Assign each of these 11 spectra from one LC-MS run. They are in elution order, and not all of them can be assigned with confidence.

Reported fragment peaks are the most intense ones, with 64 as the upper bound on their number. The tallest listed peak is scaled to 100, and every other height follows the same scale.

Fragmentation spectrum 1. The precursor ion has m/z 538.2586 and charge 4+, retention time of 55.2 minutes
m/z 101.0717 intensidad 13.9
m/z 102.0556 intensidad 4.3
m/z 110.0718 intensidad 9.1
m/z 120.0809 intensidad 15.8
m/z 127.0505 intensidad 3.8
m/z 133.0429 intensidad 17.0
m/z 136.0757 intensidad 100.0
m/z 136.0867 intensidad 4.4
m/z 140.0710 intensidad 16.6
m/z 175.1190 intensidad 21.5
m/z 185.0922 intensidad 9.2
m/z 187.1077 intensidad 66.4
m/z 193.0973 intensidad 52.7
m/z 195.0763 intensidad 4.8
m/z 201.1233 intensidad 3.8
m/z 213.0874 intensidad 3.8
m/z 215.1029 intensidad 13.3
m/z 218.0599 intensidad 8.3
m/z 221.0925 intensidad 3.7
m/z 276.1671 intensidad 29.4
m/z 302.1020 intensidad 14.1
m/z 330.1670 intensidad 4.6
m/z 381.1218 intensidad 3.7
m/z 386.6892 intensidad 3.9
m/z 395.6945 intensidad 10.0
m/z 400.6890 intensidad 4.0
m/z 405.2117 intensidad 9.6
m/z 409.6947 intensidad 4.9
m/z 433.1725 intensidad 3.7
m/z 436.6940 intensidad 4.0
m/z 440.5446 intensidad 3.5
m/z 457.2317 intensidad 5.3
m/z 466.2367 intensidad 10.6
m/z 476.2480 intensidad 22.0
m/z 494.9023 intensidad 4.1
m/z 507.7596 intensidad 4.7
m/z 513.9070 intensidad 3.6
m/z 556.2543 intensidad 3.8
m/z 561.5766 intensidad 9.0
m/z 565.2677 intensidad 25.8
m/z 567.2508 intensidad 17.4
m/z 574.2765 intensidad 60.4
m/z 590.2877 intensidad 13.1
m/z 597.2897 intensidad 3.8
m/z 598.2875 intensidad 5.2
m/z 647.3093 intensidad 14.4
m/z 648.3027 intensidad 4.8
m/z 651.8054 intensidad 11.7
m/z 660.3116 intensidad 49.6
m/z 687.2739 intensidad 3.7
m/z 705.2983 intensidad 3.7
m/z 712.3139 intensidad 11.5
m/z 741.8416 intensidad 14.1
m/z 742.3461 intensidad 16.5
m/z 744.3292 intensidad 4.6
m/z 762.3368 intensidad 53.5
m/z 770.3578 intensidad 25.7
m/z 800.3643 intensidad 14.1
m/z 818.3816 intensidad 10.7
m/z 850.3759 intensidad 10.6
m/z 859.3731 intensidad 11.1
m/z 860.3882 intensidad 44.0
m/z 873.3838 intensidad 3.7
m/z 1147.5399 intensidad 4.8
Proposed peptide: EDVHHSIITDLQN[Deamidated]GNAETR
Match confidence: 0.90
Peak annotations: imm(Q) at 101.0717; a1 at 102.0556; imm(H) at 110.0718; y1 at 175.1190; y2 at 276.1671; int ITD at 330.1670; b7-H2O++ at 400.6890; y3 at 405.2117; b7++ at 409.6947; y8-H2O++ at 436.6940; b8-H2O++ at 457.2317; b8++ at 466.2367; y4 at 476.2480; b9-H2O++ at 507.7596; b10-H2O++ at 565.2677; b10++ at 574.2765; y5 at 590.2877; y6 at 647.3093; b6 at 705.2983; y7-H2O at 744.3292; y7 at 762.3368; b7-H2O at 800.3643; b7 at 818.3816; b10 at 1147.5399

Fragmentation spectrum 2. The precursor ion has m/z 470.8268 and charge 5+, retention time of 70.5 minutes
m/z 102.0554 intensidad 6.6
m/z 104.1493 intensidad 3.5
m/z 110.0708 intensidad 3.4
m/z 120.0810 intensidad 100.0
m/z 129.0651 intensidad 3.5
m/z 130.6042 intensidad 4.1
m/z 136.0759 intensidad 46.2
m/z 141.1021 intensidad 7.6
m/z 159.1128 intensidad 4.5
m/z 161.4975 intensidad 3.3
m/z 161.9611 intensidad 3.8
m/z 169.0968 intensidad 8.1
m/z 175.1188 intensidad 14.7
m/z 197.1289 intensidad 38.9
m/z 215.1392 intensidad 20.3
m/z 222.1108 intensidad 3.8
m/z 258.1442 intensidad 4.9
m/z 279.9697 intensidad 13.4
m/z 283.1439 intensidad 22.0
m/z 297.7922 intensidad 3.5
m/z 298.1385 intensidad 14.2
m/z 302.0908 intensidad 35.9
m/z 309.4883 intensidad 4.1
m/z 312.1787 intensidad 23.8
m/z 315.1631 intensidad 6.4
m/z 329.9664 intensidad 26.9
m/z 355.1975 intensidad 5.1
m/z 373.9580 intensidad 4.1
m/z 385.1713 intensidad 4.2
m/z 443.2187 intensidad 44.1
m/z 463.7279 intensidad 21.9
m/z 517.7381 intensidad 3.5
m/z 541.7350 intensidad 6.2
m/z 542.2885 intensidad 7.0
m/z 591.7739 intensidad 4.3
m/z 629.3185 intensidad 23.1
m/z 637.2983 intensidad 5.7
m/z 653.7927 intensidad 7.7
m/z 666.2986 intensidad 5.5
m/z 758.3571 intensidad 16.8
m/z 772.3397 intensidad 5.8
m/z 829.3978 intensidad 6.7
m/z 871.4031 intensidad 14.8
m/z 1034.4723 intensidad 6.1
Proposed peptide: ELFYSFHRDEVPAESVMHR via the M+1 peak
Match confidence: 0.90
Peak annotations: a1 at 102.0554; imm(H) at 110.0708; imm(F) at 120.0810; imm(Y) at 136.0759; int PA-CO at 141.1021; int PA at 169.0968; y1 at 175.1188; int VP at 197.1289; a2 at 215.1392; y3++ at 222.1108; int PAE at 298.1385; y8+++ at 309.4883; y2 at 312.1787; y5++ at 315.1631; int PAES at 385.1713; y3 at 443.2187; y8++ at 463.7279; y4 at 542.2885; y5 at 629.3185; b10-H2O++ at 653.7927; y6 at 758.3571; y7 at 829.3978

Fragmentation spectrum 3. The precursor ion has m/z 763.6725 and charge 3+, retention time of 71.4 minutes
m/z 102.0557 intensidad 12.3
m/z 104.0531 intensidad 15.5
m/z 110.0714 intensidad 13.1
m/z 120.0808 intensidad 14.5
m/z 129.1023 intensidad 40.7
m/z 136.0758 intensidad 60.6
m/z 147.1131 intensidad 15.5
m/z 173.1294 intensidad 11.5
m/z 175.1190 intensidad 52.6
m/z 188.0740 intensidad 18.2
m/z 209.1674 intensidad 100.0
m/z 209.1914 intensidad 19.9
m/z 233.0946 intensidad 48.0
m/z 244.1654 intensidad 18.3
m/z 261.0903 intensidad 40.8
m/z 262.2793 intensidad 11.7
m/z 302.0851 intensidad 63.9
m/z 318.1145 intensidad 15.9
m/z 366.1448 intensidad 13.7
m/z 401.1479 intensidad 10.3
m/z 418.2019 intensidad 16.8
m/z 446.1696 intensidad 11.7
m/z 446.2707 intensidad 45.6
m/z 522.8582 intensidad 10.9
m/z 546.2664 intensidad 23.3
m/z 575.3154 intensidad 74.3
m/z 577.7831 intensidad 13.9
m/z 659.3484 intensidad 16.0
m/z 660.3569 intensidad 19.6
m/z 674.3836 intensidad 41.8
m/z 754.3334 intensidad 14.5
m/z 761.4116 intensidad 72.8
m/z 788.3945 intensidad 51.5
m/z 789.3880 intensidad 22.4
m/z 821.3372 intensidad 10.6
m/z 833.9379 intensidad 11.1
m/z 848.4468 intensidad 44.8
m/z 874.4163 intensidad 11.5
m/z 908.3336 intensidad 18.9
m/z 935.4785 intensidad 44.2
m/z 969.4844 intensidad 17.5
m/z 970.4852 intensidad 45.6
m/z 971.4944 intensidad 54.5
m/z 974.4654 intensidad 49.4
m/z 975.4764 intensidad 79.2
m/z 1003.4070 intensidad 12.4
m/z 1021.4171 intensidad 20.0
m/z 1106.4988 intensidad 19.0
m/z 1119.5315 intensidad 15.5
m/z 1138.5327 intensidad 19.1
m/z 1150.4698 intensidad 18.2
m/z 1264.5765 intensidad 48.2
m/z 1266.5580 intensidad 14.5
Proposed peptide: SGC[Carbamidomethyl]FHTMSIESDSSSVESAIR via the M+2 peak
Match confidence: 0.99
Peak annotations: imm(E) at 102.0557; imm(M) at 104.0531; imm(H) at 110.0714; imm(F) at 120.0808; y1 at 175.1190; y4 at 446.2707; y5 at 575.3154; y6 at 674.3836; y7 at 761.4116; y8 at 848.4468; b8 at 908.3336; y9 at 935.4785; b9-H2O at 1003.4070; b9 at 1021.4171; y11-H2O at 1119.5315; b10 at 1150.4698

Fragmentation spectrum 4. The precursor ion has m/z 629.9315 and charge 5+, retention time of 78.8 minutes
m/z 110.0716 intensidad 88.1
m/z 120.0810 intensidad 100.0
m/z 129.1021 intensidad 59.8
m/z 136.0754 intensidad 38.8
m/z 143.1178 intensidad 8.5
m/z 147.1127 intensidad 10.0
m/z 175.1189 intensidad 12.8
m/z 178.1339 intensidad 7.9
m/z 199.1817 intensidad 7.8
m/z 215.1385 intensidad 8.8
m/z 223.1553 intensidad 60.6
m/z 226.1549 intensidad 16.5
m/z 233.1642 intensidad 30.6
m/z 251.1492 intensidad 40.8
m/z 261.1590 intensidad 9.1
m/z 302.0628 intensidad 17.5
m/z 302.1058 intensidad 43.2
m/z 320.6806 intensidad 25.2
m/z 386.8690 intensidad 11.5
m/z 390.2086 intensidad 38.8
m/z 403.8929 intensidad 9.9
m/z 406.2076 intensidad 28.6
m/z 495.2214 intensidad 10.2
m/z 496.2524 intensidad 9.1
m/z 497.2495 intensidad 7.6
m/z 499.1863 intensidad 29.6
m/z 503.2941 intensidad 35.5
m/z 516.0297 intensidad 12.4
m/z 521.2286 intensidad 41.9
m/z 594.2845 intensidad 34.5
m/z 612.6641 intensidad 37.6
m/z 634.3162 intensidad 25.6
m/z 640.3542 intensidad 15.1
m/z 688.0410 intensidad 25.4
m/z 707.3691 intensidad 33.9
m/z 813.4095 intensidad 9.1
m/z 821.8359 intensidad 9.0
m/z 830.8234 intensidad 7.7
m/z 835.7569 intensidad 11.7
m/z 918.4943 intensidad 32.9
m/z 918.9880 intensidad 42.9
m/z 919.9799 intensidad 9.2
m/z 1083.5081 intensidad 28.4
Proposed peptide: HIEDVLFNDPKPIC[Carbamidomethyl]RPLFPSQHLTNR via the M+2 peak
Match confidence: 0.90
Peak annotations: imm(H) at 110.0716; imm(F) at 120.0810; y1 at 175.1189; int LT at 215.1385; a2 at 223.1553; int PK at 226.1549; int LF-CO at 233.1642; b2 at 251.1492; int LF at 261.1590; y5++ at 320.6806; y3 at 390.2086; b4 at 495.2214; y4 at 503.2941; b5 at 594.2845; y15+++ at 612.6641; y5 at 640.3542; b6 at 707.3691; y13++ at 813.4095; y15++ at 918.4943; y15++ 13C at 918.9880; b9 at 1083.5081

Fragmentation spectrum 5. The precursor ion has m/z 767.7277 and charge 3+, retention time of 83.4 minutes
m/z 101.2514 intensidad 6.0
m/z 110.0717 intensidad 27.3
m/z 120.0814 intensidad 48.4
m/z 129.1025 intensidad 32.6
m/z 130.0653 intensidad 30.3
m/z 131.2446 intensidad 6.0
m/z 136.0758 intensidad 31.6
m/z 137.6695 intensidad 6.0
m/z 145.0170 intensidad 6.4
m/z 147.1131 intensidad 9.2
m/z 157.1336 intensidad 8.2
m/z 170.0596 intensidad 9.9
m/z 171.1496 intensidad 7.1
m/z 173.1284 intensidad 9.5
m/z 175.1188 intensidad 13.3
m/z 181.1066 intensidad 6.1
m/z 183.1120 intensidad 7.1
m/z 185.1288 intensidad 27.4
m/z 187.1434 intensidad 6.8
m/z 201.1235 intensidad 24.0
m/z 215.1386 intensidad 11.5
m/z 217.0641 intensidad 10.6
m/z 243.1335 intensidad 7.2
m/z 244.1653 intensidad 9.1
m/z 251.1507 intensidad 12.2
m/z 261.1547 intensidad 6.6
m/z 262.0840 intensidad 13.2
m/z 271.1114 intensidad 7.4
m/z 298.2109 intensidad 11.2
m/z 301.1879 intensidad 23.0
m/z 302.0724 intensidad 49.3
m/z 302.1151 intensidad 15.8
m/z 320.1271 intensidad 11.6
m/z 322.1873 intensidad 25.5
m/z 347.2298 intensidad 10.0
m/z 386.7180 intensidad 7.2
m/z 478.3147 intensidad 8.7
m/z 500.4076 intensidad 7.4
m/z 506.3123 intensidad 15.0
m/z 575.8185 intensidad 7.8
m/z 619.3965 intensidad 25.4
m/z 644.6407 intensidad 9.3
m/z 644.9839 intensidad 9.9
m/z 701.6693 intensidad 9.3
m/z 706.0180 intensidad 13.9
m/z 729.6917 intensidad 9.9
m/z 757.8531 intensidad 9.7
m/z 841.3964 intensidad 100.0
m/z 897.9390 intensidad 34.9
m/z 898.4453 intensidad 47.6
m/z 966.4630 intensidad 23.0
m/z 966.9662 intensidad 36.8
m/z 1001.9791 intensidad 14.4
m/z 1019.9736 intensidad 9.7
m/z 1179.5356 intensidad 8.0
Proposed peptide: LALAHLPEEERTEDAFVGFR via the M+1 peak
Match confidence: 0.90
Peak annotations: imm(H) at 110.0717; imm(F) at 120.0814; a2 at 157.1336; y1 at 175.1188; b2 at 185.1288; b3 at 298.2109; y2 at 322.1873; a5 at 478.3147; b5 at 506.3123; b6 at 619.3965; y18+++ at 706.0180; y14++ at 841.3964; y15++ at 897.9390; y15++ 13C at 898.4453; y16++ at 966.4630; y16++ 13C at 966.9662; y17++ at 1001.9791

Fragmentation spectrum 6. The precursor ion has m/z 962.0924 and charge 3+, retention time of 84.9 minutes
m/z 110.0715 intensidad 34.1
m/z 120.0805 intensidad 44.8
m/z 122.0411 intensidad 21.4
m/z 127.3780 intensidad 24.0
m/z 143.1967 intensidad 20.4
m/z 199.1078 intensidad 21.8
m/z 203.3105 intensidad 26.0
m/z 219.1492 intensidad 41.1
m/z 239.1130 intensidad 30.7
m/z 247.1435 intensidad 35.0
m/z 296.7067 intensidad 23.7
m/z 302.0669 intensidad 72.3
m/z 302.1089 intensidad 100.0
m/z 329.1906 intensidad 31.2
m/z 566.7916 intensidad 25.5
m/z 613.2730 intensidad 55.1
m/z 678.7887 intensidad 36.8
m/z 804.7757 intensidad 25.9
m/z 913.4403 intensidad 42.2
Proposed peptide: HTNAYLDC[Carbamidomethyl]HLMVTNPM[Oxidation]DYVDQMAK via the M+1 peak
Match confidence: 0.20
Next best: HTNAYLDC[Carbamidomethyl]HLMVTNPMDYVDQM[Oxidation]AK via the M+1 peak [0.10]
The fragments leave the site open.
Peak annotations under the best match: imm(H) at 110.0715; b2 at 239.1130; b10++ at 613.2730; b11++ at 678.7887

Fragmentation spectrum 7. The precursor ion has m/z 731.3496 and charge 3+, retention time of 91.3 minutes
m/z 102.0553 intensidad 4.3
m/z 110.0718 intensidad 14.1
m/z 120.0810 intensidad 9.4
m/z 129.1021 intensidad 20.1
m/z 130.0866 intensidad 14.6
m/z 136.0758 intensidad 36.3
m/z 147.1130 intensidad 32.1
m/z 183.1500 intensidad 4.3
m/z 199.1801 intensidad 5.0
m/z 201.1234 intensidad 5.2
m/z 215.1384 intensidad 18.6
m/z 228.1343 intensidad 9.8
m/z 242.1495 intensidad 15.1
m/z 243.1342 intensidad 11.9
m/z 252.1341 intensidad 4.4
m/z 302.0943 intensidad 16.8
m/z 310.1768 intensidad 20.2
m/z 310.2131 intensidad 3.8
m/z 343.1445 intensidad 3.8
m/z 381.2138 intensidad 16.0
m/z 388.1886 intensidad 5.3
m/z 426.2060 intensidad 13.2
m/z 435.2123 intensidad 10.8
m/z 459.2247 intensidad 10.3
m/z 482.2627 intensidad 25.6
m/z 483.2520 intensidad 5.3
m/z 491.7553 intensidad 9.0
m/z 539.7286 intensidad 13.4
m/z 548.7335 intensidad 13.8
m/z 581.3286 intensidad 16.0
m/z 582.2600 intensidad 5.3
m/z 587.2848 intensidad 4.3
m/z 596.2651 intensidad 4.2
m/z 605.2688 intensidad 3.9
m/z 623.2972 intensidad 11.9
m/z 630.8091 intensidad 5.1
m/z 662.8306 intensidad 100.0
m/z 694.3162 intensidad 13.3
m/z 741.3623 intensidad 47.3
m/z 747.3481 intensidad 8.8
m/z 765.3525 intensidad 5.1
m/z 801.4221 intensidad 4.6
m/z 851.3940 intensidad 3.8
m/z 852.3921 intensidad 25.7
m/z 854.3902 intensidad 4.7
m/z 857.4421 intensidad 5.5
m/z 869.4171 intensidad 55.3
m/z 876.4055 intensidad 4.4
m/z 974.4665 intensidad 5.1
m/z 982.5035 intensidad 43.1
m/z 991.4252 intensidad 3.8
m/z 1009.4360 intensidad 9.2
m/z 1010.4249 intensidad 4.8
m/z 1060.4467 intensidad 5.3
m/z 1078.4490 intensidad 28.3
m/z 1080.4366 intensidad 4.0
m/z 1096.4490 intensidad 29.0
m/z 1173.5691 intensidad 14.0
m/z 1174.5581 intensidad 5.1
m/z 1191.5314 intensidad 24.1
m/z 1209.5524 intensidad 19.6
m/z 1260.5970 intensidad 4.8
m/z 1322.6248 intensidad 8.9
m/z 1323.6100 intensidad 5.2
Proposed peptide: EENLHAAEDSLLQC[Carbamidomethyl]VTAYK via the M+1 peak
Match confidence: 0.99
Peak annotations: a1 at 102.0553; imm(H) at 110.0718; y1-H2O at 129.1021; y1-NH3 at 130.0866; imm(Y) at 136.0758; y1 at 147.1130; int SL at 201.1234; int NL at 228.1343; int LQ at 242.1495; y2 at 310.1768; y3 at 381.2138; y7-H2O++ at 426.2060; y7++ at 435.2123; y4 at 482.2627; y8++ at 491.7553; b10-H2O++ at 539.7286; b10++ at 548.7335; y5 at 581.3286; b11-H2O++ at 596.2651; b11++ at 605.2688; b6 at 694.3162; y6 at 741.3623; b7-H2O at 747.3481; b7 at 765.3525; y7-NH3 at 852.3921; y7 at 869.4171; y8 at 982.5035; b9-H2O at 991.4252; b9 at 1009.4360; b10-H2O at 1078.4490; b10 at 1096.4490; b11-H2O at 1191.5314; b11 at 1209.5524; b12 at 1322.6248

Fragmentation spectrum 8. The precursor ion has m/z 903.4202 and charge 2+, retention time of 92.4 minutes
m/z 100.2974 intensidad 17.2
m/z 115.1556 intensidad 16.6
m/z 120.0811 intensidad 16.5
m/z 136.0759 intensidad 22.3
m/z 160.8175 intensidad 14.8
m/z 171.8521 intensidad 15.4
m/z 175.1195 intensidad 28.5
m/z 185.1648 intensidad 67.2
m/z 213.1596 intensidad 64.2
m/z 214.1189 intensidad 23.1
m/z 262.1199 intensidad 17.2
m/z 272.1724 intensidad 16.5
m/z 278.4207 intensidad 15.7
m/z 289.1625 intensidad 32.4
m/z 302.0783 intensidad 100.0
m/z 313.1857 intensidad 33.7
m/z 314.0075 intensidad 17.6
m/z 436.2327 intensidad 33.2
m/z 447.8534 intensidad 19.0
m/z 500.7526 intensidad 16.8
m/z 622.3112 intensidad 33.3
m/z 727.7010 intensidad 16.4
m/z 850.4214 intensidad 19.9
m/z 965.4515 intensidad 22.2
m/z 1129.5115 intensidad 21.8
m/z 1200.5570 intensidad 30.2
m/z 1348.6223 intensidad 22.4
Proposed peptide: LVTGSM[Oxidation]AYDDIWFGGR via the M+2 peak
Match confidence: 0.90
Peak annotations: imm(F) at 120.0811; imm(Y) at 136.0759; y1 at 175.1195; a2 at 185.1648; b2 at 213.1596; int FGG at 262.1199; y3 at 289.1625; y4 at 436.2327; y5 at 622.3112; y7 at 850.4214; y8 at 965.4515

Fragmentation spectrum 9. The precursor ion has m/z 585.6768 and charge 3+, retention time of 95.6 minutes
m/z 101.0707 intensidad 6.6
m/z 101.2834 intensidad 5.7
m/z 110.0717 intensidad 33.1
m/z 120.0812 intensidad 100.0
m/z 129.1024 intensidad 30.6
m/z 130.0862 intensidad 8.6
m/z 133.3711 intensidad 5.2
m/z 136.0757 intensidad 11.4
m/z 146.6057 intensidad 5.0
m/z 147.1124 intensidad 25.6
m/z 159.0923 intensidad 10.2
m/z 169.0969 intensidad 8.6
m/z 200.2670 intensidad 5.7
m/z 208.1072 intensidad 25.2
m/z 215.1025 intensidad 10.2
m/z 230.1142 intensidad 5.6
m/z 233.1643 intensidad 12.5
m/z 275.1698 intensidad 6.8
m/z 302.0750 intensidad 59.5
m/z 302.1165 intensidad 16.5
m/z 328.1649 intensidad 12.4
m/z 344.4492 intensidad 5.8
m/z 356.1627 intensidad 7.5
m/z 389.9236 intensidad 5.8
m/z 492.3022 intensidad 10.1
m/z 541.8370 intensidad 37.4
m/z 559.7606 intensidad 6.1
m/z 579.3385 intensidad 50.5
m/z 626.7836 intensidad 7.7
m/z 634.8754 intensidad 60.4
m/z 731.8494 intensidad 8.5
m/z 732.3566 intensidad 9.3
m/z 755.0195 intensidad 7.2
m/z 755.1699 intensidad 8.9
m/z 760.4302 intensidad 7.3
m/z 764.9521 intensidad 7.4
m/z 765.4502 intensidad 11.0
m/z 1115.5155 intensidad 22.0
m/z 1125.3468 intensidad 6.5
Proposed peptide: QPFLWVVRPGSVLGAK via the M+1 peak
Match confidence: 0.90
Peak annotations: a1 at 101.0707; imm(F) at 120.0812; y1-H2O at 129.1024; y1-NH3 at 130.0862; y1 at 147.1124; imm(W) at 159.0923; b2-H2O at 208.1072; y3 at 275.1698; b3-NH3 at 356.1627; y10++ at 492.3022; y11++ at 541.8370; precursor-H2O+++ at 579.3385; y12++ at 634.8754; y14++ at 764.9521; y14++ 13C at 765.4502

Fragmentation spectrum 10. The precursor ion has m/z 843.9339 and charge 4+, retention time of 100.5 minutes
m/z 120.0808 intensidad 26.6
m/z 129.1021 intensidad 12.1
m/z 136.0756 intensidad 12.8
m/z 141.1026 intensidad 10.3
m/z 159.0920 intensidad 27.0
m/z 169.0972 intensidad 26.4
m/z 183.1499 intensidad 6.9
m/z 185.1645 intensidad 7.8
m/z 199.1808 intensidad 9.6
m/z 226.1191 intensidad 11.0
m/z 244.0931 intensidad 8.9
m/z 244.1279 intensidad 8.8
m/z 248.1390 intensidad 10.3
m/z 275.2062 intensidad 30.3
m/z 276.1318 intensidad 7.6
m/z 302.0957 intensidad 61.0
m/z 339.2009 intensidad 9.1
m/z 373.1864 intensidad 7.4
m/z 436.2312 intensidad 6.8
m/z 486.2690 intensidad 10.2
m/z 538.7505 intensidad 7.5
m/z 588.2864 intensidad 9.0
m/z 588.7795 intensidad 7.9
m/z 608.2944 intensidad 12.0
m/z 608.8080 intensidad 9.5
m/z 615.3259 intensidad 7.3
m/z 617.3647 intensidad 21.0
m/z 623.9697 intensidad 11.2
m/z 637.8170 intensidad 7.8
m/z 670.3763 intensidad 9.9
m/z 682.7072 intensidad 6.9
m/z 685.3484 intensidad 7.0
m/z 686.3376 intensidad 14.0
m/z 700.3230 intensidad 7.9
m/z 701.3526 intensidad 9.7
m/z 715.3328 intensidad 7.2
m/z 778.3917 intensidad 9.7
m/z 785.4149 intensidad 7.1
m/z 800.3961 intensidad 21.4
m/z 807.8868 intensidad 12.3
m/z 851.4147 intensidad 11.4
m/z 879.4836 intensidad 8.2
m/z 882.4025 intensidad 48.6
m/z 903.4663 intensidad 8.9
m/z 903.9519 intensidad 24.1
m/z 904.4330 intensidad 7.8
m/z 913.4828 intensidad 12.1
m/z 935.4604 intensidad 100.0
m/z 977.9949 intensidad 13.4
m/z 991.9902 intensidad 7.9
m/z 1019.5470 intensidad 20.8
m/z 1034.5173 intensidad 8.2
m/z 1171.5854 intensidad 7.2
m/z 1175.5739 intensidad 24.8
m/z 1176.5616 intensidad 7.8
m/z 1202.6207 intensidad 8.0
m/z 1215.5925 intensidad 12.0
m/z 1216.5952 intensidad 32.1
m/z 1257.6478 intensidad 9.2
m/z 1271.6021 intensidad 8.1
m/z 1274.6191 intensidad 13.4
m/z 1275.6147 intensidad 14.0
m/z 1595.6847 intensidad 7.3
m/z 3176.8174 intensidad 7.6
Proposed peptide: QFDVVEKDDVVILPAFGAGVDEM[Oxidation]YVLNDKK via the M+3 peak
Match confidence: 0.90
Peak annotations: imm(F) at 120.0808; y1-H2O at 129.1021; imm(Y) at 136.0756; y4-NH3++ at 244.1279; a2 at 248.1390; y2 at 275.2062; b2 at 276.1318; int PAFG at 373.1864; y4-H2O at 486.2690; b9++ at 538.7505; b10++ at 588.2864; y5 at 617.3647; y17+++ at 623.9697; b11++ at 637.8170; y11++ at 685.3484; b6-H2O at 700.3230; y15++ at 851.4147; y7 at 879.4836; y17++ at 935.4604; y18++ at 991.9902; b10 at 1175.5739; b11 at 1274.6191; b11 13C at 1275.6147

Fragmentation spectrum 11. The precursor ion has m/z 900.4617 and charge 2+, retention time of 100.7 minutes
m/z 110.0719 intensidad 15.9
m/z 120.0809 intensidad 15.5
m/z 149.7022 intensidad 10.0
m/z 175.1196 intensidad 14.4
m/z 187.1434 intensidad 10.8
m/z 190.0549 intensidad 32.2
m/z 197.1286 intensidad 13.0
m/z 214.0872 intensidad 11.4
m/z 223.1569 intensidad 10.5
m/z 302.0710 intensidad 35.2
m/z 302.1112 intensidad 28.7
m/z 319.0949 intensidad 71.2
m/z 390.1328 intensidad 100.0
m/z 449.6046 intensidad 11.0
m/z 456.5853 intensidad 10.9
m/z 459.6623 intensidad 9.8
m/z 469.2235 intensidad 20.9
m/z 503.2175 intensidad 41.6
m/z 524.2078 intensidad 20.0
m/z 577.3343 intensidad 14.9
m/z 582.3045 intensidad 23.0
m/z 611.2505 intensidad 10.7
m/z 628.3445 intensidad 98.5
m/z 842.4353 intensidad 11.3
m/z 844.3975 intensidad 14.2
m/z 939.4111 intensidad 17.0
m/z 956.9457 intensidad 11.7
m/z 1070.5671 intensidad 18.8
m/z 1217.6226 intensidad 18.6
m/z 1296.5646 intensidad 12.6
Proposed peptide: MVTHIFDLVDPLNER via the M+1 peak
Match confidence: 0.99
Peak annotations: imm(H) at 110.0719; imm(F) at 120.0809; y1 at 175.1196; b4 at 469.2235; b5 at 582.3045; y5 at 628.3445; y7 at 842.4353; b7 at 844.3975; y9 at 1070.5671; y10 at 1217.6226

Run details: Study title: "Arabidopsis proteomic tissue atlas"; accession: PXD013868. Derived from Arabidopsis thaliana. Atlas of the proteome and phosphoproteome of 30 tissues of Arabidopsis thaliana Col-0, with protein complex profiling by size-exclusion chromatography in leaf, flower and root, and a seed protein chase experiment with cycloheximide or MG132 over 8 to 24 h. Each sample was deeply fractionated offline, so runs are fractions of samples. Tissues homogenized, trypsin digested; full proteome fractionated by hydrophilic strong anion exchange (24 fractions), phosphopeptides IMAC-enriched and basic RP fractionated; native SEC (Superose 6, 80 fractions); DDA on Q Exactive HF. The sample: strain: Columbia-0; genotype: wild type. The protease here was trypsin. Fragmentation by HCD; spectra measured on Q Exactive HF.